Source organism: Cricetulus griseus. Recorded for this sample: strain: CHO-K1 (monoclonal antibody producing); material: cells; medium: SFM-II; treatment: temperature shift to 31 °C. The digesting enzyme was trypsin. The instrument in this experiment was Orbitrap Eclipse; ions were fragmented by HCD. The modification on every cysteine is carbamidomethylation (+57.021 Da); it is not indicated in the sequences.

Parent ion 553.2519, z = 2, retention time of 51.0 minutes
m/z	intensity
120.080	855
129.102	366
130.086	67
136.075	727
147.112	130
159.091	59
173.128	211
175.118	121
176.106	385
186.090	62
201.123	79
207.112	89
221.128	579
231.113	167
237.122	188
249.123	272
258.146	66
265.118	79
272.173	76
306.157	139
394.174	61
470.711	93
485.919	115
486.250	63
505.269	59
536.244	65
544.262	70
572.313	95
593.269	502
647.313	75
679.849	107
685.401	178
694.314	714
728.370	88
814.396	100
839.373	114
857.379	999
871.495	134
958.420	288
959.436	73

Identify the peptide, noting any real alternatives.
FTYTGTEMR, high, 99%

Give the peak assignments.
120.080 -> F immonium; 136.075 -> Y immonium; 175.118 -> y(1); 221.128 -> a(2); 231.113 -> b(2)-H2O; 237.122 -> internal-TY-CO; 249.123 -> b(2); 265.118 -> internal-TY; 306.157 -> y(2); 394.174 -> b(3)-H2O; 470.711 -> y(8)-H2O++; 536.244 -> y(4); 593.269 -> y(5); 694.314 -> y(6); 839.373 -> y(7)-H2O; 857.379 -> y(7); 958.420 -> y(8)

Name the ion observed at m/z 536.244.
The ion observed at m/z 536.244 is y(4). It represents the last 4 residues (TEMR), charge 1+.

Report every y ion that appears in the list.
y1, y2, y4, y5, y6, y7 and y8.